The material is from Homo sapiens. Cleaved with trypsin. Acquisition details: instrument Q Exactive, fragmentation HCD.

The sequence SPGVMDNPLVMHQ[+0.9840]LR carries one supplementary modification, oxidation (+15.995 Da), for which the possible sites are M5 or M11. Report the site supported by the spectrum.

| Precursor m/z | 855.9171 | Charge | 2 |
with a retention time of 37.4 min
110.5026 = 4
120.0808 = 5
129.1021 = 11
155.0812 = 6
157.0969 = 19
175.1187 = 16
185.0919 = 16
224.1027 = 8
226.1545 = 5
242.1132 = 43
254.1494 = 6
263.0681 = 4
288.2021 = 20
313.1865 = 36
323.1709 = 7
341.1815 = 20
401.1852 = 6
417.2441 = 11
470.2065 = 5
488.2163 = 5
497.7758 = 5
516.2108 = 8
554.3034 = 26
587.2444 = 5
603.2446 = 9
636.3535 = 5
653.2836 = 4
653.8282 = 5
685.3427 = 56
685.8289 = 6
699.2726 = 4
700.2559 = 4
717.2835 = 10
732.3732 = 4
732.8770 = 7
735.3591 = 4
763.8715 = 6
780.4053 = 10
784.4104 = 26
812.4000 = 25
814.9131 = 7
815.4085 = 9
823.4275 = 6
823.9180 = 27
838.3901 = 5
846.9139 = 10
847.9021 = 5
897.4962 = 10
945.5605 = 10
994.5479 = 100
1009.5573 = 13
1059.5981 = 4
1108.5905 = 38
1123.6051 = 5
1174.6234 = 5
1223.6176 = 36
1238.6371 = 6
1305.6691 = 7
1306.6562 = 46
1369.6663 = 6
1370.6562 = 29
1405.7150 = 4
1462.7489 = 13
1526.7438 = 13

The location is M5: SPGVM[+15.9949]DNPLVMHQ[+0.9840]LR. The ions y5 at 685.3427, y8 at 994.5479 and y9 at 1108.5905 fit M5 and not M11.

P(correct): 99%
Peak identities: 155.0812 is internal-PG, 157.0969 is a2, 175.1187 is y1, 185.0919 is b2, 224.1027 is b3-18, 242.1132 is b3, 254.1494 is internal-PGV, 263.0681 is internal-M[+15.9949]D, 288.2021 is y2, 313.1865 is a4, 323.1709 is b4-18, 341.1815 is b4, 401.1852 is internal-PGVM[+15.9949], 417.2441 is y3, 470.2065 is b5-18, 488.2163 is b5, 497.7758 is y8^2+, 516.2108 is internal-PGVM[+15.9949]D, 554.3034 is y4, 603.2446 is b6, 653.2836 is b7-64, 653.8282 is y11-64^2+, 685.3427 is y5, 685.8289 is y11^2+, 699.2726 is b7-18, 700.2559 is b7-17, 717.2835 is b7, 735.3591 is y12^2+, 763.8715 is y13^2+, 780.4053 is y14-64^2+, 784.4104 is y6, 812.4000 is y14^2+, 823.9180 is prec-64^2+, 846.9139 is prec-18^2+, 897.4962 is y7, 994.5479 is y8, 1108.5905 is y9, 1223.6176 is y10, 1306.6562 is y11-64, 1370.6562 is y11, 1405.7150 is y12-64, 1462.7489 is y13-64, 1526.7438 is y13